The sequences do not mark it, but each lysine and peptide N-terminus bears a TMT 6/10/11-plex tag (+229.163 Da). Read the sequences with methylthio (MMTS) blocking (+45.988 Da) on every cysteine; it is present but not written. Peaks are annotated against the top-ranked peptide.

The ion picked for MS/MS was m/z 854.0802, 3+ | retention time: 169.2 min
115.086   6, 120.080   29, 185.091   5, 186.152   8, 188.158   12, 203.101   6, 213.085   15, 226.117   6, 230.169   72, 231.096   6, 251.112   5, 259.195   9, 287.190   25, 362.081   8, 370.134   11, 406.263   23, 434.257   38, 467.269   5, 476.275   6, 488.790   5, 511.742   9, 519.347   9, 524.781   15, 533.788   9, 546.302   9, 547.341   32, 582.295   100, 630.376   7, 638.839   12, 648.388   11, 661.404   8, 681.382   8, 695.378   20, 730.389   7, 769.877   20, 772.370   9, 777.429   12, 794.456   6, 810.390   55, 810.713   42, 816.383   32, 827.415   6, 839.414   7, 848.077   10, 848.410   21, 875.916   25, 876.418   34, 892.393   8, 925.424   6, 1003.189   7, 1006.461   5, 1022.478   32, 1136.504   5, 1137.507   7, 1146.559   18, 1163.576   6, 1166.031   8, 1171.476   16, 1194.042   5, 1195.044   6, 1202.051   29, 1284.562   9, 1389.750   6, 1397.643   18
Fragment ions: 661.404 = y4, 925.424 = y6 +DC, 1022.478 = y7 +P, 511.742 = y7++, 1171.476 = y8 +C, 1284.562 = y9 +L, 1397.643 = y10 +I, 892.393 = y13++ +RDD, 287.190 = b1 +G, 434.257 = b2 +F, 547.341 = b3 +L, 648.388 = b4 +T, 777.429 = b5 +E, 467.269 = b6++ +R, 524.781 = b7++ +D, 1163.576 = b8 +D, 582.295 = b8++, 638.839 = b9++ +I, 1389.750 = b10 +L, 695.378 = b10++, 769.877 = b11++ +C, 875.916 = b13++ +PD, 630.376 = b4-H2O, 1146.559 = b8-NH3, 259.195 = a1, 406.263 = a2, 519.347 = a3, 848.077 = p-H2O+++, 185.091 = internal-PD-CO, 203.101 = internal-TE-CO, 213.085 = internal-PD, 231.096 = internal-TE, 362.081 = internal-CPD, 120.080 = immonium F, 230.169 = cleaved tag, 848.410 = p-H2O+++ isotope, 876.418 = b13++ isotope
Assignment: GFLTERDDILCPDCGKDI (99%)
Modifications: only the fixed ones; Molecular formula: C103[13C]8H180N24[15N]2O34S4; Calculated monoisotopic mass: 2559.2247 Da; Backbone bonds with an ion: 14 of 17; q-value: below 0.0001; Neutral mass: 2559.219 Da; Residues the ladder does not order: G15-I18

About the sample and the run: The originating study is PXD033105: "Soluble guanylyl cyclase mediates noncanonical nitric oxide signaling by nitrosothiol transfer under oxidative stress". Organisms in this study: Mus musculus and Rattus norvegicus. Digestion: trypsin. MS used: Q Exactive HF.